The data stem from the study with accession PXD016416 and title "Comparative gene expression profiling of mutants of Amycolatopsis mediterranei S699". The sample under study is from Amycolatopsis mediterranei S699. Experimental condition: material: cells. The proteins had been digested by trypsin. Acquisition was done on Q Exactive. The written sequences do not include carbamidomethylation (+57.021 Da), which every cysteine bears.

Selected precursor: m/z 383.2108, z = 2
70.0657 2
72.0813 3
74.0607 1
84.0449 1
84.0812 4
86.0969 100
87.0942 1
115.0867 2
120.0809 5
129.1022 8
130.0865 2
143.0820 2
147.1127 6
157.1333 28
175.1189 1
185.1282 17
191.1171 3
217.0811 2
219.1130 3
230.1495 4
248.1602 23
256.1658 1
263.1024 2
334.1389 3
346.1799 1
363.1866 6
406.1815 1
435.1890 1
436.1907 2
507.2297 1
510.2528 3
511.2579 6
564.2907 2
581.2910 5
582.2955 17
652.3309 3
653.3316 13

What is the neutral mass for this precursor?
Mass (neutral) 764.407 Da, computed as (m/z − 1.00728) × 2.

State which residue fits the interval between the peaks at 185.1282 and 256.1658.
Taking the difference yields 71.0376, in agreement with alanine (A), residue mass 71.0371.

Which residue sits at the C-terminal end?
K = lysine.

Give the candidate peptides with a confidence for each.
LAAFDTK
Match confidence: 0.99

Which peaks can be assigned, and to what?
147.11 = y1, 248.16 = y2, 363.19 = y3, 510.25 = y4, 581.29 = y5, 652.33 = y6, 185.13 = b2, 256.17 = b3, 129.10 = y1-H2O, 130.09 = y1-NH3, 230.15 = y2-H2O, 157.13 = a2, 115.09 = int AA-CO, 143.08 = int AA, 191.12 = int AF-CO, 217.08 = int DT, 219.11 = int AF, 263.10 = int FD, 334.14 = int AFD, 435.19 = int AFDT, 74.06 = imm. T, 84.08 = imm. K-NH3, 86.10 = imm. L/I, 120.08 = imm. F

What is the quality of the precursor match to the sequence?
Taking 383.2107 as the calculated m/z, the error equals +0.3 ppm.

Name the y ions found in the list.
y1, y2, y3, y4, y5 and y6.